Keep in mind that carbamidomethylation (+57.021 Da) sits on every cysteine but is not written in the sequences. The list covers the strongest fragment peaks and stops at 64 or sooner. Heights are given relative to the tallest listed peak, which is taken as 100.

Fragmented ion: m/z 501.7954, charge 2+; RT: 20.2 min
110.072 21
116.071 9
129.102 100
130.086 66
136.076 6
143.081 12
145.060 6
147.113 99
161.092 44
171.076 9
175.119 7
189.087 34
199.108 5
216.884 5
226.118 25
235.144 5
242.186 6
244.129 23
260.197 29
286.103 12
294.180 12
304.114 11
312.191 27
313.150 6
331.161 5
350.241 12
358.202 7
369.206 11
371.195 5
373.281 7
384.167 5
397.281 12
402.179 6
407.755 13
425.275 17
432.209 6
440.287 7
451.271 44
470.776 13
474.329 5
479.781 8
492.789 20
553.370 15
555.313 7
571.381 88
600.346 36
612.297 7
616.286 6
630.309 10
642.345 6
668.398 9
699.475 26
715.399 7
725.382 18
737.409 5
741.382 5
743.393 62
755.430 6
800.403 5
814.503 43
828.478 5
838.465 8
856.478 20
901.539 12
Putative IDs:
* TSDKPTLIK, 99%
Molecular formula: C44H79N11O15
Theoretical neutral mass: 1001.5757 Da
Precursor mass error: +0.5 ppm
Explained intensity: 79%
Cleavages seen: 8 of 8
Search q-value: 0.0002
Taxon: Phaffia rhodozyma
Neutral mass: 1001.576 Da
Residues the ladder does not order: none
Annotated peaks: 129.102 is y_1-H2O; 147.113 is y_1; 571.381 is y_5; 130.086 is y_1-NH3; 743.393 is b_7; 161.092 is a_2; 451.271 is y_8++; 814.503 is y_7; 189.087 is b_2; 260.197 is y_2; 312.191 is PTL internal; 699.475 is y_6; 244.129 is DK internal; 492.789 is prec-H2O++; 856.478 is b_8; 725.382 is b_7-H2O; 425.275 is PTLI internal; 553.370 is y_5-H2O; 407.755 is y_7++; 286.103 is b_3-H2O; 350.241 is y_6++; 901.539 is y_8; 294.180 is PTL-H2O internal; 304.114 is b_3; 630.309 is b_6; 171.076 is b_2-H2O; 838.465 is b_8-H2O; 715.399 is a_7; 373.281 is y_3; 612.297 is b_6-H2O; 440.287 is KPTL internal; 432.209 is b_4; 242.186 is y_2-H2O; 313.150 is SDK-H2O internal; 331.161 is SDK internal; 474.329 is y_4; 199.108 is PT internal; 828.478 is a_8

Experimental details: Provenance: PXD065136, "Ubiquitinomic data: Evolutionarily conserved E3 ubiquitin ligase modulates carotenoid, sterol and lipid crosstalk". Sample organism: Phaffia rhodozyma. The sample: strain: CBS 6938; genotype: wild type; material: cells; time: 12 h culture; extract: K-ε-GG ubiquitin remnant peptide enrichment. The digestion used trypsin. MS instrument: Q Exactive HF-X | fragmentation: HCD.